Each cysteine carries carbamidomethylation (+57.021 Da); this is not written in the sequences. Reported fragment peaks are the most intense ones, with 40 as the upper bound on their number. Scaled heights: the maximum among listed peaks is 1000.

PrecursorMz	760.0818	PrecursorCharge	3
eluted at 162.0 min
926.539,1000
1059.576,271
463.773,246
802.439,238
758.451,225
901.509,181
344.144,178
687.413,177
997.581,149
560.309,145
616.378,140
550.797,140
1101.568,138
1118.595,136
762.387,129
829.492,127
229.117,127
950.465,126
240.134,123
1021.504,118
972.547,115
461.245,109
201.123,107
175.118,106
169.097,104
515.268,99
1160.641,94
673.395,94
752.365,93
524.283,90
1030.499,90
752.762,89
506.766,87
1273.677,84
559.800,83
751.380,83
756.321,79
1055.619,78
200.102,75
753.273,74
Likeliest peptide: QAPVAAHTVTAAYAPAAATVAVAR (probable, 90%)
Molecular formula: C101H164N30O30; Calculated monoisotopic mass: 2277.2230 Da; Matched intensity: 59%; Taxon: Homo sapiens; Measured neutral mass: 2277.224 Da
Assigned peaks:
175.118 → y1
616.378 → y6
687.413 → y7
758.451 → y8
829.492 → y9
926.539 → y10
463.773 → y10^2+
997.581 → y11
1160.641 → y12
802.439 → y17^2+
200.102 → b2
524.283 → b11^2+
1118.595 → b12
559.800 → b12^2+
1101.568 → b12-NH3
550.797 → b12-H2O^2+
169.097 → int(AP)
201.123 → int(TV)
240.134 → int(APA)

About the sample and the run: The material is from Homo sapiens. Sample details: strain: K562; treatment: none (nuclear proteome); extract: nuclear extract, FASP digest; method: label-free, SAX fractionation; fraction: SAX pH 11. Fragment ions were generated by HCD.